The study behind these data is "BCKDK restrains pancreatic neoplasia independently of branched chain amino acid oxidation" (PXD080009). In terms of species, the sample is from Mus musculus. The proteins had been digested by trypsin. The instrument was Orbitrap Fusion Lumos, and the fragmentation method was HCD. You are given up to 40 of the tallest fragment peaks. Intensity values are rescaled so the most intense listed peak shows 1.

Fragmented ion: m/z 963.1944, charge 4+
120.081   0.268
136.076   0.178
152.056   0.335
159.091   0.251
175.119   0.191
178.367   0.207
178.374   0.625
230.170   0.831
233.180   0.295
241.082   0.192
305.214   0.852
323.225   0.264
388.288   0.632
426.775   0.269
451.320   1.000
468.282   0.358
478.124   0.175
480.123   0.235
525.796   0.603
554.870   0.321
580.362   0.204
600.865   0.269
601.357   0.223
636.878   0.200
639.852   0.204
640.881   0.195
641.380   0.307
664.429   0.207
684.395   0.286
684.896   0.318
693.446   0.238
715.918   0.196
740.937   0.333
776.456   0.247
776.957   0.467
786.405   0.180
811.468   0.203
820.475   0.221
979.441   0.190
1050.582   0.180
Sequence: [TMTpro]-K[TMTpro]NTFTAWS[Phospho]EEDS[Phospho]DYEIDDRDVNK[TMTpro], 45%; or [TMTpro]-K[TMTpro]NTFTAWS[Phospho]EEDSDY[Phospho]EIDDRDVNK[TMTpro], 10%; or [TMTpro]-K[TMTpro]NTFTAWSEEDS[Phospho]DY[Phospho]EIDDRDVNK[TMTpro], 10%
Same sequence; the site is what is uncertain.
Peaks accounted for (first sequence):
  451.320 y(1)+
  664.429 y(3)+
  468.282 y(5)++
  1050.582 y(6)+
  525.796 y(6)++
  639.852 y(8)++
  600.865 b(5)++
  120.081 immonium F
  136.076 immonium Y
  159.091 immonium W
  305.214 whole tag